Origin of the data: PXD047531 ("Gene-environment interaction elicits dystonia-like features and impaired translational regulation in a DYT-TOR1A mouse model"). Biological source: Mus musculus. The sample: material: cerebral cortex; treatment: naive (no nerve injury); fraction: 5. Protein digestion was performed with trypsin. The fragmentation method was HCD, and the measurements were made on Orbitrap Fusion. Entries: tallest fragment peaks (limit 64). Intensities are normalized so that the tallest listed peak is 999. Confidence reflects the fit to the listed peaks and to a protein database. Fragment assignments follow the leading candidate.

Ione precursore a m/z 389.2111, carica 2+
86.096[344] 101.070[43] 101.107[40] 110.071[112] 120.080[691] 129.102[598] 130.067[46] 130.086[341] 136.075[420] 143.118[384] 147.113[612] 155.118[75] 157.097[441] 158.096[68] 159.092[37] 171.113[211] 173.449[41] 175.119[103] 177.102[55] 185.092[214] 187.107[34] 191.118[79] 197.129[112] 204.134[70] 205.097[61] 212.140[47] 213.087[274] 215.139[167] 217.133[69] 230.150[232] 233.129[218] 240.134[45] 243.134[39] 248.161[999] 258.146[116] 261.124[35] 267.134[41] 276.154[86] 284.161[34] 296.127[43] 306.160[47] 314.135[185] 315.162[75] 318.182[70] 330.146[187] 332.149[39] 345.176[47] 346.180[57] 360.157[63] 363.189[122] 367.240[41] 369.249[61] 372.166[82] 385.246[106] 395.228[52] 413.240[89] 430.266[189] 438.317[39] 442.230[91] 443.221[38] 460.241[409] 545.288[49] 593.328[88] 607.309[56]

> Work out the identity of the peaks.
147.113 -> y1 +K, 248.161 -> y2 +T, 363.189 -> y3 +D, 460.241 -> y4 +P, 607.309 -> y5 +F, 171.113 -> b2 +VA, 318.182 -> b3 +F, 129.102 -> y1-H2O, 130.086 -> y1-NH3, 230.150 -> y2-H2O, 345.176 -> y3-H2O, 442.230 -> y4-H2O, 143.118 -> a2, 185.092 -> int PD-CO, 213.087 -> int PD, 296.127 -> int PDT-H2O, 314.135 -> int PDT, 360.157 -> int FPD, 101.107 -> imm(K), 120.080 -> imm(F)

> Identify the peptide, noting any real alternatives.
VAFPDTK
Confidence in the match: 0.99

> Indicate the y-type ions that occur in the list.
y1, y2, y3, y4 and y5.